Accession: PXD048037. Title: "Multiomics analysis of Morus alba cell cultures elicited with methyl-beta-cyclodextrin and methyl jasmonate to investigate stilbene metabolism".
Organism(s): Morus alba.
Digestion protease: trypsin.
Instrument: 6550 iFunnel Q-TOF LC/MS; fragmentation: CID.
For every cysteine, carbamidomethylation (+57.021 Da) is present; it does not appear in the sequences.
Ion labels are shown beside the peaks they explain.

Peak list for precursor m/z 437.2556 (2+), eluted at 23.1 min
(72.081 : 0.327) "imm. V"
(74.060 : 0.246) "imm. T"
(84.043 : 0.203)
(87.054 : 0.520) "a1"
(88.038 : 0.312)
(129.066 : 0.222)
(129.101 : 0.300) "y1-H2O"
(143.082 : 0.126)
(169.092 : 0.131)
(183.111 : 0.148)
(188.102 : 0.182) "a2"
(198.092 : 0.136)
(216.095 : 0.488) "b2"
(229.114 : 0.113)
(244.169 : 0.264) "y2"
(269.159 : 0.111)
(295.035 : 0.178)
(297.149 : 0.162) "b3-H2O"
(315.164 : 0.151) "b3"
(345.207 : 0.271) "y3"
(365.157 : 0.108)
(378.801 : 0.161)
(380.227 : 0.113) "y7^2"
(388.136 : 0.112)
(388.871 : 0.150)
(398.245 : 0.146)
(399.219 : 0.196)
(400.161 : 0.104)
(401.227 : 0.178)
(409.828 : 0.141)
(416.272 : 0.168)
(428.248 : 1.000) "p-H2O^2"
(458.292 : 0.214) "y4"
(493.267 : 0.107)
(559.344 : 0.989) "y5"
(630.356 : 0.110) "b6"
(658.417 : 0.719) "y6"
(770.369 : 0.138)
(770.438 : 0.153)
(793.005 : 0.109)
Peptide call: NTVTLTPK
Conf.: high
Mods: none
Calculated monoisotopic mass: 872.4967 Da
Precursor mass error: -0.1 ppm
Backbone bonds with an ion: 6 of 7
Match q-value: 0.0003
Protein: ATP-dependent 6-phosphofructokinase (PFK, W9RMC9)
Precursor neutral mass: 872.497 Da